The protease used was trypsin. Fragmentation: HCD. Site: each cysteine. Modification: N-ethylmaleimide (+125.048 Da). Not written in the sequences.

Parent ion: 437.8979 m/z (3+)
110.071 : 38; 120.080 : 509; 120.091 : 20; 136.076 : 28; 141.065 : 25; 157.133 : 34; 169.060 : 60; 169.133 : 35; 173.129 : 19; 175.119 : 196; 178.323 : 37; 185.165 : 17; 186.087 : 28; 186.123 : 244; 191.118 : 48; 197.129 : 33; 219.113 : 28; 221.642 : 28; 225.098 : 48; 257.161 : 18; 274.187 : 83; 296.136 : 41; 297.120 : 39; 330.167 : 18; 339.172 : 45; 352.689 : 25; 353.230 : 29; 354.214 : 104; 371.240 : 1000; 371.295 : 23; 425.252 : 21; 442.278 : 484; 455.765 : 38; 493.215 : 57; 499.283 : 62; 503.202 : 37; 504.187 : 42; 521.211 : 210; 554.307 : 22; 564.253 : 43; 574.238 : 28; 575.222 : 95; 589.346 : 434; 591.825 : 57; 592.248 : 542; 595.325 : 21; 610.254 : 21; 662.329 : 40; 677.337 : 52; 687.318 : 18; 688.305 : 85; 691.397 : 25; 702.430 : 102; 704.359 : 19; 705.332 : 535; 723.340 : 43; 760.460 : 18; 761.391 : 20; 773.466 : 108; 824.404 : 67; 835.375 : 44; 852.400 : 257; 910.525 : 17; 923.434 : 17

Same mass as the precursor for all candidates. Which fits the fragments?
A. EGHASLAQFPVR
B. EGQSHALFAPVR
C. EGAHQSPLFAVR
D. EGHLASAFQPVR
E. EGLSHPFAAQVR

It is B, EGQSHALFAPVR. b and y ions matched: 5 for A, 15 for B, 5 for C, 6 for D and 4 for E.

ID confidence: firm
What each peak is: [(175.119, "y1+"), (274.187, "y2+"), (371.240, "y3+"), (186.123, "y3++"), (442.278, "y4+"), (221.642, "y4++"), (589.346, "y5+"), (702.430, "y6+"), (773.466, "y7+"), (910.525, "y8+"), (455.765, "y8++"), (499.283, "y9++"), (591.825, "y11++"), (610.254, "b6+"), (723.340, "b7+"), (257.161, "y2-NH3+"), (353.230, "y3-H2O+"), (354.214, "y3-NH3+"), (425.252, "y4-NH3+"), (554.307, "y10-H2O++"), (169.060, "b2-H2O+"), (297.120, "b3-H2O+"), (521.211, "b5-H2O+"), (592.248, "b6-H2O+"), (705.332, "b7-H2O+"), (852.400, "b8-H2O+"), (923.434, "b9-H2O+"), (169.133, "internal PV-CO"), (186.087, "internal GQ"), (191.118, "internal FA-CO"), (197.129, "internal PV"), (219.113, "internal FA"), (225.098, "internal SH"), (296.136, "internal SHA"), (110.071, "imm(H)"), (120.080, "imm(F)")]